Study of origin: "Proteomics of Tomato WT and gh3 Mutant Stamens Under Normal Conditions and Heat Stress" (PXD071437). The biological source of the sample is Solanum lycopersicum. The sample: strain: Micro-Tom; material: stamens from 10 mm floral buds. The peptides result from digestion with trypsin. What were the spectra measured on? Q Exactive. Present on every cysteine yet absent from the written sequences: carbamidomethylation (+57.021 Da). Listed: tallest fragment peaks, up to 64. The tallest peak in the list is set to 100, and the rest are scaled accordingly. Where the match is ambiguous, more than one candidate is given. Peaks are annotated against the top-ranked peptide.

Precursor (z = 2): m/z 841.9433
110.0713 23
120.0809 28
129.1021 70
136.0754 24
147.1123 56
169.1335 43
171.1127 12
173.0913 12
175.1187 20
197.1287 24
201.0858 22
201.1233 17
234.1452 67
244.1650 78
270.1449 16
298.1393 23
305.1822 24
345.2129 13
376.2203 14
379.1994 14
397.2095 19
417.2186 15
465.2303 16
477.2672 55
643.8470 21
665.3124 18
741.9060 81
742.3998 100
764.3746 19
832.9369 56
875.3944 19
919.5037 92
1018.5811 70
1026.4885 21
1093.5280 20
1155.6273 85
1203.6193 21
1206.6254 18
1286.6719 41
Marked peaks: 147.1123 [y1 +K], 234.1452 [y2 +S], 305.1822 [y3 +A], 376.2203 [y4 +A], 477.2672 [y5 +T], 919.5037 [y9], 1018.5811 [y10 +V], 1155.6273 [y11 +H], 1286.6719 [y12 +M], 643.8470 [y12^2], 741.9060 [y14^2 +PV], 201.0858 [b2 +EA], 298.1393 [b3 +P], 397.2095 [b4 +V], 665.3124 [b6 +MH], 764.3746 [b7 +V], 1093.5280 [b10 +TDL], 1206.6254 [b11 +L], 129.1021 [y1-H2O], 379.1994 [b4-H2O], 173.0913 [a2], 270.1449 [a3], 832.9369 [precursor-H2O^2], 169.1335 [int. PV-CO], 197.1287 [int. PV], 201.1233 [int. VT], 465.2303 [int. PVMH], 110.0713 [immonium H]
Peptide call: EAPVMHVTDLLTAASK
Match confidence: 99%
Modifications: none; Share of listed intensity explained: 75%; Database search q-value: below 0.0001; Precursor neutral mass: 1681.872 Da; Order not fixed by the main ion series: E1-A2, T8-L10